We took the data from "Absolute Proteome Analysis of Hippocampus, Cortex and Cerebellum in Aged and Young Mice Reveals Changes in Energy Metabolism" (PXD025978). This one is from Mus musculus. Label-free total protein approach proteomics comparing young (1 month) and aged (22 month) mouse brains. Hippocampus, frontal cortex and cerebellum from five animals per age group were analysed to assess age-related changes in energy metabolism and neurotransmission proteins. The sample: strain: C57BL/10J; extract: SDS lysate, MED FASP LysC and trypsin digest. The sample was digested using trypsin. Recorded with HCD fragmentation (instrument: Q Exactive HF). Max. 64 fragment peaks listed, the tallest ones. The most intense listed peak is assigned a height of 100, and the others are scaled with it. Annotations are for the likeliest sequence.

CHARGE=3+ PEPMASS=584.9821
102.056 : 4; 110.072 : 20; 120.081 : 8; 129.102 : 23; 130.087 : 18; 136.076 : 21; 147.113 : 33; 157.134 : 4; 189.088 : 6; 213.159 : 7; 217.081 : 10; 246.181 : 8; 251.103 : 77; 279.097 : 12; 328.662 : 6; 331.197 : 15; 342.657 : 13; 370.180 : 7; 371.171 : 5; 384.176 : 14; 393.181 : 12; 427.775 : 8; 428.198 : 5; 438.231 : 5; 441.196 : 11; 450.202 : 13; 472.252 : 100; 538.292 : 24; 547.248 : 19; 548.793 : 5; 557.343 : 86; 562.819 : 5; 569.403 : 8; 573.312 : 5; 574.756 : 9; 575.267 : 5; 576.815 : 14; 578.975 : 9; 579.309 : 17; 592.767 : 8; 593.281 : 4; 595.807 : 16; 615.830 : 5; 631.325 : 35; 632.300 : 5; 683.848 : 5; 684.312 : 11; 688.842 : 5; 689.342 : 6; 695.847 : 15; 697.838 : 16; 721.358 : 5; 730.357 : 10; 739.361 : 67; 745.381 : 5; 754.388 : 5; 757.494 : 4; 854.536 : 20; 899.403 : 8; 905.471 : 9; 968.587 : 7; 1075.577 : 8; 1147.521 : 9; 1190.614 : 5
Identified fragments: 110.072 (immonium H), 129.102 (y1-H2O), 130.087 (y1-NH3), 147.113 (y1), 246.181 (y2), 342.657 (b6++), 384.176 (b7-H2O++), 393.181 (b7++), 427.775 (y8++), 441.196 (b8-H2O++), 450.202 (b8++), 547.248 (b5), 569.403 (y5), 578.975 (precursor-H2O+++), 579.309 (precursor-NH3+++), 592.767 (b11++), 632.300 (b12-H2O++), 684.312 (b6), 688.842 (b13-H2O++), 689.342 (b13-H2O++ isotope), 697.838 (b13++), 745.381 (b14-H2O++), 754.388 (b14++), 757.494 (y7), 854.536 (y8), 899.403 (b8), 968.587 (y9)
Potential peptides:
- RTSSDHTNPTSPLLVK	almost certain
Modified residues: none; Chemical formula: C74H125N23O26; Theoretical neutral mass: 1751.9166 Da; Matched intensity: 34%; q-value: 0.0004; Protein's organism: Mus musculus; Measured neutral mass: 1751.924 Da; Stretches of unproven order: R1-D5, T10-S11, P12-L13